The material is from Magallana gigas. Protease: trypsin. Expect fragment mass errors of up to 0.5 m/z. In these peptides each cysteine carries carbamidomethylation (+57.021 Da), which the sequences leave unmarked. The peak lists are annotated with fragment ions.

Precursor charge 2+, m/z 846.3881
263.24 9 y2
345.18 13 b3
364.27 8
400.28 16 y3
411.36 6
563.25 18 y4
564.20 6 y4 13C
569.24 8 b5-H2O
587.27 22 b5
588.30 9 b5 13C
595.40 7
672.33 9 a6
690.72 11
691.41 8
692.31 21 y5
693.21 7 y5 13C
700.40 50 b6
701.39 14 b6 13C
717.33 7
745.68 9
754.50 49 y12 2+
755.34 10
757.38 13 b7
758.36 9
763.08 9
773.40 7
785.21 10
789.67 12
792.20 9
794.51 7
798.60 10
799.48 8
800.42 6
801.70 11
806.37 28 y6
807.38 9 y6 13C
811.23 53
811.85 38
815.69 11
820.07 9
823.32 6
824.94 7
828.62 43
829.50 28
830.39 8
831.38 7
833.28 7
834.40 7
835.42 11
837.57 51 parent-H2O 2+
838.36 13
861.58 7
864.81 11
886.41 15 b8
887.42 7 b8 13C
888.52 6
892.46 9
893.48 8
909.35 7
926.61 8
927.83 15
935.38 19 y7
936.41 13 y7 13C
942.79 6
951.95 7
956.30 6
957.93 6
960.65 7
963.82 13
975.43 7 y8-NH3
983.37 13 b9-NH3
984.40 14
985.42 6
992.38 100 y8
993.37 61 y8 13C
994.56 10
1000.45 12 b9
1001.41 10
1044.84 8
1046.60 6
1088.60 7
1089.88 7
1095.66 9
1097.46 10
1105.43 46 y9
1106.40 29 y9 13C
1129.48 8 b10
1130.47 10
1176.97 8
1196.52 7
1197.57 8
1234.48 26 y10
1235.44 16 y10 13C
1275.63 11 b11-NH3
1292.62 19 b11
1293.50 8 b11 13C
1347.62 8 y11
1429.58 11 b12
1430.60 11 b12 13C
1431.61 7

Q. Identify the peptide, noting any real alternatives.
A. IACLELGENEYHPF
Match confidence: confident, 99%

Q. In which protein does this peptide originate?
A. NAD(P)H oxidase (H2O2-forming) (CGI_10025370, K1REJ8), residues 1280 to 1293 (other genes whose proteins hold it: 5).

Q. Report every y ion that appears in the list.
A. y2, y3, y4, y5, y6, y7, y8, y9, y10, y11 and y12.

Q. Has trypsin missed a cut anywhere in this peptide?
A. No missed cleavages.

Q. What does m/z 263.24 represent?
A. m/z 263.24 corresponds to y2, i.e. the last 2 residues (PF), charge 1+.